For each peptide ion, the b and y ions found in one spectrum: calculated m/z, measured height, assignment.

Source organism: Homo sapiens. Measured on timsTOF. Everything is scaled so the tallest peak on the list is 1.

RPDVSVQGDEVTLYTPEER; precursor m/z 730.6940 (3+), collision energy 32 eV
327.6821:0.55 b6^2
530.2569:0.58 y4
542.2569:1.00 b10^2
554.2877:0.62 y9^2
555.2885:0.43 b5
591.7911:0.69 b11^2
631.3046:0.40 y5
642.3149:0.37 b12^2
654.3569:0.22 b6
698.8570:0.28 b13^2
782.4155:0.53 b7
794.3679:0.75 y6
830.9125:0.28 b15^2
907.4520:0.39 y7
954.4639:0.47 b9
1008.4996:0.20 y8
1083.5065:0.32 b10
1107.5681:0.32 y9

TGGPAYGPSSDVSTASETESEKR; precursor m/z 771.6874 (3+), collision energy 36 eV
384.1878:0.45 b5
483.2303:0.39 y8^2
519.2885:0.32 y4
547.2511:0.66 b6
569.2728:0.27 y10^2
604.2726:0.34 b7
612.7888:0.43 y11^2
648.3311:0.18 y5
662.3230:0.49 y12^2
701.3253:0.34 b8
749.3788:0.24 y6
763.3525:0.87 y14^2
806.8685:0.39 y15^2
855.3948:0.47 y16^2
875.3894:0.38 b10
878.4214:0.15 y7
883.9056:1.00 y17^2
965.4373:0.27 y18^2
965.4534:0.71 y8
990.4163:0.30 b11
1000.9558:0.40 y19^2
1036.4906:0.23 y9
1049.4822:0.44 y20^2
1077.9929:0.19 y21^2
1089.4847:0.23 b12

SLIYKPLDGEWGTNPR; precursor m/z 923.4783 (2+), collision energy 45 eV
314.2074:0.42 b3
477.2708:1.00 b4
544.2838:0.38 y5
605.3657:0.31 b5
702.4185:0.29 b6
916.4272:0.52 y8
930.5295:0.42 b8
1031.4541:0.85 y9
1241.5909:0.52 y11

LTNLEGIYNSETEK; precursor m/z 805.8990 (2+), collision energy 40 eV
329.1819:0.62 b3
377.2031:0.36 y3
442.2660:0.74 b4
506.2457:0.43 y4
571.3086:0.39 b5
593.2777:0.96 y5
628.3301:0.27 b6
707.3206:0.46 y6
741.4141:0.69 b7
870.3840:1.00 y7
904.4775:0.47 b8
983.4680:0.46 y8
1040.4895:0.79 y9
1169.5321:0.42 y10
1396.6591:0.34 y12

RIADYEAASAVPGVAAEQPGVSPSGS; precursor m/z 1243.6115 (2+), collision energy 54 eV
347.1561:0.30 y4
434.1881:0.26 y5
687.3308:1.00 y8
815.3893:0.21 y9
819.3995:0.28 b7
890.4366:0.29 b8
1015.4691:0.19 y11
1048.5059:0.17 b10
1086.5062:0.15 y12
1147.5742:0.20 b11
1242.5961:0.25 y14
1244.6270:0.45 b12
1339.6488:0.30 y15
1671.8336:0.20 b17

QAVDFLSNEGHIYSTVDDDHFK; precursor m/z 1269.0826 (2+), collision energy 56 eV
431.2401:0.59 y3
546.2671:0.33 y4
561.2667:0.23 b5
661.2940:1.00 y5
674.3508:0.31 b6
776.3210:0.54 y6
1063.4691:0.46 y9
1198.5487:0.06 b11
1474.6962:0.29 b13
1533.6969:0.39 y13